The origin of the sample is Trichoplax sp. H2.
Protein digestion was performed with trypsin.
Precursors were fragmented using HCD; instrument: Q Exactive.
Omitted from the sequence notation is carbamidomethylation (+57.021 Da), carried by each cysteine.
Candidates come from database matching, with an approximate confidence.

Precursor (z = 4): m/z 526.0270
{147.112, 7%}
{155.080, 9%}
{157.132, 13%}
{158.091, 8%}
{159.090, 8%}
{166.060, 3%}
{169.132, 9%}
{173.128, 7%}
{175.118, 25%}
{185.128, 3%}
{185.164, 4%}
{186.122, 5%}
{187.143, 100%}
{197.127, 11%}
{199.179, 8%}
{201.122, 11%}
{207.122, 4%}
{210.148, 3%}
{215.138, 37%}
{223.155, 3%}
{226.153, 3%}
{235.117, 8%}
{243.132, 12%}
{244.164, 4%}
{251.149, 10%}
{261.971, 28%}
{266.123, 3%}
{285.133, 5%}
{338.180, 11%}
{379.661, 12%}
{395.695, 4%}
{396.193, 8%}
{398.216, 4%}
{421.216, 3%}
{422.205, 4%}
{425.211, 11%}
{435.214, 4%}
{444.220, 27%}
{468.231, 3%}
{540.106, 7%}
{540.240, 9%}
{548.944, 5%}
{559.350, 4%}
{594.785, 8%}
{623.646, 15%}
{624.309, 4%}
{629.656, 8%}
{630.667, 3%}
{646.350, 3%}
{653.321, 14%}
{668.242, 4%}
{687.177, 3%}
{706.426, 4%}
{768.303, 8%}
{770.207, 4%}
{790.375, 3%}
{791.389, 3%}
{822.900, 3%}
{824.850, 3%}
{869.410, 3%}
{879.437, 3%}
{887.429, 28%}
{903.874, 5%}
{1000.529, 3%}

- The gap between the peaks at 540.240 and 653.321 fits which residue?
  Observed difference: 113.081. Matching residue: leucine or isoleucine (L/I). Residue mass: 113.084.

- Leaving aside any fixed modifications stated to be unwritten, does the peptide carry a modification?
  Nope.

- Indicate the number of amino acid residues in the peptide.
  Length: 17 residues.

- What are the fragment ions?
  158.09 y1-NH3, 175.12 y1, 187.14 a2, 197.13 b2-H2O, 207.12 internal PH-CO, 215.14 b2, 223.16 internal HL-CO, 235.12 internal PH, 243.13 internal LE, 251.15 internal HL, 266.12 internal HQ, 338.18 y2, 395.70 y6++, 425.21 y3, 435.21 y7-H2O++, 444.22 y7++, 468.23 y11+++, 540.24 y4, 548.94 y13+++, 624.31 y10-H2O++, 629.66 y15+++, 653.32 y5, 790.38 y6, 822.90 y13++, 869.41 y7-H2O, 887.43 y7, 1000.53 y8

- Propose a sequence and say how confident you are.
  * TLELLEHQHLPHIDSYR (99%)